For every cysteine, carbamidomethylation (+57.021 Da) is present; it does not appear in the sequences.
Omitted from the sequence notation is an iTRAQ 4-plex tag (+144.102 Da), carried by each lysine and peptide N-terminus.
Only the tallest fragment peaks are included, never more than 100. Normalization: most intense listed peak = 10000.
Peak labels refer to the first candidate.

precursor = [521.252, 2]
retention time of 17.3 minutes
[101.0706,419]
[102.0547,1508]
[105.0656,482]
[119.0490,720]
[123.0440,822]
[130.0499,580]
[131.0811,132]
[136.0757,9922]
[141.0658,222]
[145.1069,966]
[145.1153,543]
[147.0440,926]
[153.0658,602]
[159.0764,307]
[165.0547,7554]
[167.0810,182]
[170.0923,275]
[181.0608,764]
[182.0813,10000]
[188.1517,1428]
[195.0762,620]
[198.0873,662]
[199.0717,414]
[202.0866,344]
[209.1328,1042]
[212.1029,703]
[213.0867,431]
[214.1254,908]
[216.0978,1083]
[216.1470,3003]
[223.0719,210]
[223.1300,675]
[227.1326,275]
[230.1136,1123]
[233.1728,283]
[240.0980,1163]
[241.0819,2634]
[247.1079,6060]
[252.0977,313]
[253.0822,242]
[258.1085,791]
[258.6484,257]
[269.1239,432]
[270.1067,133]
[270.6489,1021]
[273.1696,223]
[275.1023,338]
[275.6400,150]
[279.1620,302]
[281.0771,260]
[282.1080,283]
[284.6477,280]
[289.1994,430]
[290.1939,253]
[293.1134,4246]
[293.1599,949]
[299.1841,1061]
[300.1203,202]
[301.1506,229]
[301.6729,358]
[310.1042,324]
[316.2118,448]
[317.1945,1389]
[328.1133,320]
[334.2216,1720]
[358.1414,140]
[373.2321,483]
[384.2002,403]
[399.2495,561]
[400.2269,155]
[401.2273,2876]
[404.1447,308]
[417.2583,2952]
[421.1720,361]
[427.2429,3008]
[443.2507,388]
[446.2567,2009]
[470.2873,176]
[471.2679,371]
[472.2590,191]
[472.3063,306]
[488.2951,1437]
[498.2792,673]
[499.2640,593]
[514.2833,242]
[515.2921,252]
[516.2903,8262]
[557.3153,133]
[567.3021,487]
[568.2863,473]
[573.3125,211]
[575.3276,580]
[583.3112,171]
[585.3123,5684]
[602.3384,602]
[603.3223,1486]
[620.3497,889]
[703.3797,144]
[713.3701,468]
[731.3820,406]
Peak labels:
182.0813 y1
216.1470 b1
317.1945 b2
516.2903 b4
603.3223 b5
731.3820 b6
293.1134 y2-H2O
421.1720 y3-H2O
299.1841 b2-H2O
427.2429 b3-H2O
498.2792 b4-H2O
499.2640 b4-NH3
585.3123 b5-H2O
713.3701 b6-H2O
188.1517 a1
289.1994 a2
417.2583 a3
488.2951 a4
575.3276 a5
131.0811 internal AS-CO
141.0658 internal AS-H2O
159.0764 internal AS
198.0873 internal SQ-H2O
212.1029 internal TQ-H2O
216.0978 internal SQ
230.1136 internal TQ
240.0980 internal QE-H2O
258.1085 internal QE
301.1506 internal TQA
101.0706 immonium Q
102.0547 immonium E
136.0757 immonium Y
Suggested sequence: ATQASQEY, probability 0.99
From protein: Histone H2AX (H2AX, P16104) | Protein positions: 136-143 | Taxon: Homo sapiens | Measured neutral mass: 1040.489 Da | Stretches of unproven order: Q3-A4

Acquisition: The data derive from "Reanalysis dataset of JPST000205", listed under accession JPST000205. The sample material stems from Homo sapiens. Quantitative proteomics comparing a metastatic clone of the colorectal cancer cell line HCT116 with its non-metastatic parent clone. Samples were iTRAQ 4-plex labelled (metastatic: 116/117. Conditions of this sample: strain: HCT116; material: cells; health: colorectal cancer; itraq mix: metastatic clone (116, 117) vs non-metastatic parent clone (114, 115). Peptides were produced with trypsin as the protease. Instrument used: LTQ Orbitrap Velos.